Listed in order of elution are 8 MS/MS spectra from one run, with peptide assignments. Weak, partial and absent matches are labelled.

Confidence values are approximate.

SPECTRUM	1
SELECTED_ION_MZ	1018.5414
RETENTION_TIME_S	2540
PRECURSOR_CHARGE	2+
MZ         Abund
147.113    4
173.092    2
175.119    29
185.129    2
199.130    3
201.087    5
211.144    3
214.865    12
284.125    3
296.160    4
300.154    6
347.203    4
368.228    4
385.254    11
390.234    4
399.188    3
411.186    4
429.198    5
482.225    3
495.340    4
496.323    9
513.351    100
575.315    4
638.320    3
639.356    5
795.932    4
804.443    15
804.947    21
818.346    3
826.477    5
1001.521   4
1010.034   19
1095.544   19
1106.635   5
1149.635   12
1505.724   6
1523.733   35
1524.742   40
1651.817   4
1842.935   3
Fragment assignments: y1 (175.119), y3 (385.254), y4 (513.351), y7 (826.477), y14++ (804.443), b2 (201.087), b4 (429.198), b14 (1523.733), b15 (1651.817), y3-NH3 (368.228), y4-H2O (495.340), y4-NH3 (496.323), y10-NH3 (1149.635), y11-NH3++ (639.356), y14-NH3++ (795.932), b3-H2O (296.160), b4-H2O (411.186), b5-H2O (482.225), b14-H2O (1505.724), a2 (173.092), precursor-NH3++ (1010.034), int AI (185.129), int PL (211.144), int AID (300.154), y14++ iso1 (804.947), b14 iso1 (1524.742)
Proposed peptides:
* EAIDAIEQPSRPTDKPLR (confidence 0.90)
Elemental formula: C87H146N26O30; Share of listed intensity explained: 83%; Taxon: Saccharomyces cerevisiae; Neutral mass: 2035.068 Da

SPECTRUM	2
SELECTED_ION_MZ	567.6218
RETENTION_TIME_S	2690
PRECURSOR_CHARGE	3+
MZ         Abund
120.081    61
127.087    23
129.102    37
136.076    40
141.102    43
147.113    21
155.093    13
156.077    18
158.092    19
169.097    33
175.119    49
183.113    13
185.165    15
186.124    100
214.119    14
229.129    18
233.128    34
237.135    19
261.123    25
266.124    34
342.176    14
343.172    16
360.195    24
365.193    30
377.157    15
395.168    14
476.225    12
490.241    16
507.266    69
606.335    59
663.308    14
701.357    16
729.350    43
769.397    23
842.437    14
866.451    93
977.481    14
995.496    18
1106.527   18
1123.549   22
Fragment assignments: y1 (175.119), y3 (360.195), y4 (507.266), y5 (606.335), y6 (769.397), y7 (866.451), y8 (995.496), y9 (1123.549), b2 (214.119), b3 (342.176), y1-NH3 (158.092), y2-NH3 (229.129), y3-NH3 (343.172), y4-NH3 (490.241), y8-H2O (977.481), y9-NH3 (1106.527), a2 (186.124), int PY-CO (233.128), int VH (237.135), int PY (261.123), int HQ (266.124), int QVH (365.193), int HQE-H2O (377.157), int HQE (395.168), immonium F (120.081), immonium Y (136.076)
Proposed peptides:
* NVQVHQEPYVFNAR (confidence 0.99)
Elemental formula: C76H113N23O22; Share of listed intensity explained: 73%; Neutral mass: 1699.844 Da

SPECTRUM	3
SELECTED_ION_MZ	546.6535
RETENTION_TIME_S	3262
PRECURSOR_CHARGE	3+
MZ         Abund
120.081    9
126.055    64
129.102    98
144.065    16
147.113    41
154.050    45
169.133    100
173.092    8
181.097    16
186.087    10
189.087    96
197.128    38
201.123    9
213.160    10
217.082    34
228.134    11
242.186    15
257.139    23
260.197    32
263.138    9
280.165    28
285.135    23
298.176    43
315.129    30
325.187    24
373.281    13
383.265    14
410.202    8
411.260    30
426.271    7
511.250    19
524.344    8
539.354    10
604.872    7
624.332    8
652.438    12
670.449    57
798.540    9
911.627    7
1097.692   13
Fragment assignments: y1 (147.113), y2 (260.197), y3 (373.281), y6 (670.449), y7 (798.540), y8 (911.627), y10 (1097.692), b2 (217.082), y1-H2O (129.102), y2-H2O (242.186), y6-H2O (652.438), y11-NH3++ (604.872), b12-H2O++ (624.332), a2 (189.087), int PTV-H2O (280.165), int PTV (298.176), int QGE (315.129), int PVQ (325.187), int PTVI (411.260), int KPTV (426.271), int PVQGE (511.250), int PTVIL (524.344)
Proposed peptides:
* SEPVQGELKPTVILK (confidence 0.99)
Elemental formula: C74H128N18O23; Share of listed intensity explained: 60%; Taxon: Saccharomyces cerevisiae; Neutral mass: 1636.939 Da

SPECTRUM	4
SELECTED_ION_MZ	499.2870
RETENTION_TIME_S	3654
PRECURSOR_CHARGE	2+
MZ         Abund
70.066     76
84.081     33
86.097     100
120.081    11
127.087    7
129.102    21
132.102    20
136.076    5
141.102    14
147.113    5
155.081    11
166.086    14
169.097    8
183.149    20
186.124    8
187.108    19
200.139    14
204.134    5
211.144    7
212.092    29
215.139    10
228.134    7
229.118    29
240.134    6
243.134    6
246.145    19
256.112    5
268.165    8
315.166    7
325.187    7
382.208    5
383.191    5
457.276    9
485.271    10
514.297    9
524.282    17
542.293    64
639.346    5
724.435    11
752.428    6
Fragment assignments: y1 (132.102), y2 (246.145), b3 (315.166), b5 (485.271), b6 (542.293), b7 (639.346), b8 (752.428), y2-H2O (228.134), y2-NH3 (229.118), b2-H2O (240.134), b6-H2O (524.282), a5 (457.276), a6 (514.297), a8 (724.435), int GP-CO (127.087), int GP (155.081), int PI-CO (183.149), int PI (211.144), int LGP (268.165), int PIN (325.187), int GPIN (382.208), immonium P (70.066), immonium K-NH3 (84.081), immonium L/I (86.097)
Proposed peptides:
* KEGGLGPINI (confidence 0.99)
Elemental formula: C44H76N12O14; Share of listed intensity explained: 73%; Taxon: Saccharomyces cerevisiae; Neutral mass: 996.559 Da

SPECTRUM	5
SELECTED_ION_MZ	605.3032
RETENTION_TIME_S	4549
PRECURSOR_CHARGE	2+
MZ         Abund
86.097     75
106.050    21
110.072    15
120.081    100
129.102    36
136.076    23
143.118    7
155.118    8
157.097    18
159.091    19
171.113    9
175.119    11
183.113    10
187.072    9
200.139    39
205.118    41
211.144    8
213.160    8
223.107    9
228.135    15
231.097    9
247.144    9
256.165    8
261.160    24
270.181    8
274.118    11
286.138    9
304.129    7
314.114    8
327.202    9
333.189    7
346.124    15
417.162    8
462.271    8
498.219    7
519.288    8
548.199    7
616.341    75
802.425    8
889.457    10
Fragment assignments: y1 (106.050), y2 (205.118), b2 (157.097), b3 (270.181), b4 (327.202), a2 (129.102), int DAV (286.138), int TED (346.124), int TEDA (417.162), immonium L/I (86.097), immonium Y (136.076)
Proposed peptides:
* GVLGYTEDAVVS (confidence 0.75)
Neutral mass: 1208.592 Da

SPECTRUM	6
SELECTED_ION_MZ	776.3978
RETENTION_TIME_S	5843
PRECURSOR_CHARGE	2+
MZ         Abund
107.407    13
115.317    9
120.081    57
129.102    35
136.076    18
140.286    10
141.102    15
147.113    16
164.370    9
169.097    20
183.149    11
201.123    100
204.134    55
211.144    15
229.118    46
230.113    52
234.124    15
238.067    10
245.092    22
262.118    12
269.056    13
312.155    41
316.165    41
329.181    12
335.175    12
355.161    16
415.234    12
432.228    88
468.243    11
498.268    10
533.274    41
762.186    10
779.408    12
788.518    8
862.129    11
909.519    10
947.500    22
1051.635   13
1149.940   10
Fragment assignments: y1 (147.113), y2 (204.134), y3 (335.175), y4 (432.228), y5 (533.274), y7 (779.408), y9 (947.500), b2 (229.118), y1-H2O (129.102), b3-H2O (312.155), a2 (201.123), int PA-CO (141.102), int PA (169.097), int TQ (230.113), int FPA (316.165), int PAFV (415.234), immonium F (120.081)
Proposed peptides:
* DLTQFPAFVTPMGK (confidence 0.99)
Elemental formula: C72H110N16O20S; Share of listed intensity explained: 71%; Taxon: Saccharomyces cerevisiae; Neutral mass: 1550.781 Da

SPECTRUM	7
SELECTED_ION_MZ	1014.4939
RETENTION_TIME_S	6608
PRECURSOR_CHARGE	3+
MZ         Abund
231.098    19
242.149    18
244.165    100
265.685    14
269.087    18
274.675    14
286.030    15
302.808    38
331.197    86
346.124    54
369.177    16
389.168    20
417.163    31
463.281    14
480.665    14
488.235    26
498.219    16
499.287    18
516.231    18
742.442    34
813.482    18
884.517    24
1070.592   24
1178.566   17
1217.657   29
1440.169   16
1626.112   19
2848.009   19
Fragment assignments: y2 (244.165), y3 (331.197), y7 (742.442), y8 (813.482), y9 (884.517), y11 (1070.592), y12 (1217.657), b2 (231.098), b3 (346.124), b4 (417.163), b5 (516.231), b5-H2O (498.219), a4 (389.168), a5 (488.235), int IQ (242.149)
Proposed peptides:
* TEDAVVSSDFLGDSNSSIFDAAAGIQLSPK (confidence 0.90)
Elemental formula: C131H205N33O50; Share of listed intensity explained: 69%; Taxon: Saccharomyces cerevisiae; Neutral mass: 3040.460 Da

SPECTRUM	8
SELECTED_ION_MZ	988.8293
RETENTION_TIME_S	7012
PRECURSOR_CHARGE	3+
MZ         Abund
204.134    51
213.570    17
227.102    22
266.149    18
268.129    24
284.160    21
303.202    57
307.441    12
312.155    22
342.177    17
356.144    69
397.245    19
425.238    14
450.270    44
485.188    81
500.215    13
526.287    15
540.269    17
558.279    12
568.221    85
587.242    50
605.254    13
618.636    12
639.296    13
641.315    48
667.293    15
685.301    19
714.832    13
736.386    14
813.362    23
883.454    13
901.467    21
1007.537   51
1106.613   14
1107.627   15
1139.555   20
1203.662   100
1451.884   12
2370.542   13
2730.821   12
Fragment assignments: y2 (204.134), y3 (303.202), y4 (450.270), y9 (1007.537), y10 (1106.613), y11 (1203.662), b6-H2O (605.254), int PVS-H2O (266.149), int PVS (284.160), int QVN (342.177), int PEE (356.144), int LPVS (397.245), int PEEE (485.188), int PVSLE (526.287), int PVSLED (641.315), int PEEETV (685.301)
Proposed peptides:
* SSSPTYPEEETVQVNLPVSLEDLFVGK (confidence 0.60)
Neutral mass: 2963.466 Da

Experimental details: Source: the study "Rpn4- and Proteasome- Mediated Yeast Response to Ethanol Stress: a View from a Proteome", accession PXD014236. The sample material stems from Saccharomyces cerevisiae. Experimental condition: medium: YPD. The digest was prepared with trypsin. Instrument used: Q Exactive HF.